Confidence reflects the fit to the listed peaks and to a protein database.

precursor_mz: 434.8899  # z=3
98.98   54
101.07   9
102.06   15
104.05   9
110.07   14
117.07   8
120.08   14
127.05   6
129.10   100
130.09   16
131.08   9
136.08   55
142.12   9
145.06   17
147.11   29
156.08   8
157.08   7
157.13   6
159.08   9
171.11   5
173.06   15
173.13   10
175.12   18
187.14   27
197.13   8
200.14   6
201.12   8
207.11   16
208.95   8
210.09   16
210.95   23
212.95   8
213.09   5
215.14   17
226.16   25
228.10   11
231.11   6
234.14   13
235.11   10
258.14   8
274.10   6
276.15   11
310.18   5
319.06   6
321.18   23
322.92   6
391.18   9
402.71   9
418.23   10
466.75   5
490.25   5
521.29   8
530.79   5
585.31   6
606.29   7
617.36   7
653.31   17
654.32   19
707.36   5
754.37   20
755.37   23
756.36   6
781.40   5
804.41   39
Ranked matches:
1. N(deam)GTPKPDASISSK, high, 95%
Chemical formula: C54H91N15O22 | Error: +1.2 ppm | Matched intensity: 32% | Measured neutral mass: 1301.648 Da | Order taken from the database: N1-G2, D7-A8, S9-I10
Peak annotations: {"y1": 147.11, "y2": 234.14, "y3": 321.18, "y5": 521.29, "y7": 707.36, "y8": 804.41, "y8++": 402.71, "y9++": 466.75, "b2": 173.06, "b3": 274.10, "y1-H2O": 129.10, "y1-NH3": 130.09, "y12-H2O++": 585.31, "a2": 145.06}

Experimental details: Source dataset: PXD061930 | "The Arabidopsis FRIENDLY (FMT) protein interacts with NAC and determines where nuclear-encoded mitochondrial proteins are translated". organism=Arabidopsis thaliana. Digestion protease: trypsin. The instrument was Q Exactive Plus.